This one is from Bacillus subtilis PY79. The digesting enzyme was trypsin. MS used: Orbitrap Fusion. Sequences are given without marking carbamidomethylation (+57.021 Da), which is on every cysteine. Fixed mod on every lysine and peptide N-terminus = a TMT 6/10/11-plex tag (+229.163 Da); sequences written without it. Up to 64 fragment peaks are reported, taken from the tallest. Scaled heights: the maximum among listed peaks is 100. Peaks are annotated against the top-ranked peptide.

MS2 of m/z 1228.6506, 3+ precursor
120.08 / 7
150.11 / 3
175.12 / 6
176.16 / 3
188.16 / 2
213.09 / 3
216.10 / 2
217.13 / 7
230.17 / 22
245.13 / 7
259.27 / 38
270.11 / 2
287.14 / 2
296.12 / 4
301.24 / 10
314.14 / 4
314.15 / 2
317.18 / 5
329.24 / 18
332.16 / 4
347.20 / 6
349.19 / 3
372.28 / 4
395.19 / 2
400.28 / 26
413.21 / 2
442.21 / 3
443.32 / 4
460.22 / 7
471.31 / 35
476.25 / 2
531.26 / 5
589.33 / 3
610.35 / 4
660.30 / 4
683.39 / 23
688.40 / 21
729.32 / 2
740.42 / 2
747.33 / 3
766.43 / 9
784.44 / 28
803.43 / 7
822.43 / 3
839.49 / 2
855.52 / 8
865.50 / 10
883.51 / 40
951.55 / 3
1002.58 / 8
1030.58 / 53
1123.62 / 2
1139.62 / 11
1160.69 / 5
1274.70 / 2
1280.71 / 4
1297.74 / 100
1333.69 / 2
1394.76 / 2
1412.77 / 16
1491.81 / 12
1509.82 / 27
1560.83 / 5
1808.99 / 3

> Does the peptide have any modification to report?
Yes, it carries deamidation on N20.

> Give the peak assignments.
imm(F) 120.08
y1 175.12
int PD 213.09
int SQ 216.10
int FP-CO 217.13
intact tag 230.17
int FP 245.13
int SQA 287.14
int PDT-H2O 296.12
a1 301.24
int PDT 314.14
int PFS-H2O 314.15
b1 329.24
int PFS 332.16
y3 347.20
a2 372.28
b2 400.28
int PDTV 413.21
a3 443.32
int PFSQ 460.22
b3 471.31
y4 476.25
int PFSQA 531.26
y5 589.33
int N[Deamidated]HK 610.35
int PFSQAE 660.30
b5 683.39
y6 688.40
b6-H2O 766.43
b6 784.44
y7 803.43
int PN[Deamidated]HKD 822.43
a7 855.52
b7-H2O 865.50
b7 883.51
a8 1002.58
b8 1030.58
y8 1160.69
b10 1274.70
y9-NH3 1280.71
y9 1297.74
y10-H2O 1394.76
y10 1412.77
y11-H2O 1491.81
y11 1509.82
b13 1560.83
y13 1808.99

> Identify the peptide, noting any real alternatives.
1) VAAPDTVFPFSQAESVWLPN[Deamidated]HKDVLETAR [high]

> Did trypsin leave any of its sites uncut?
The peptide has 1, after K22.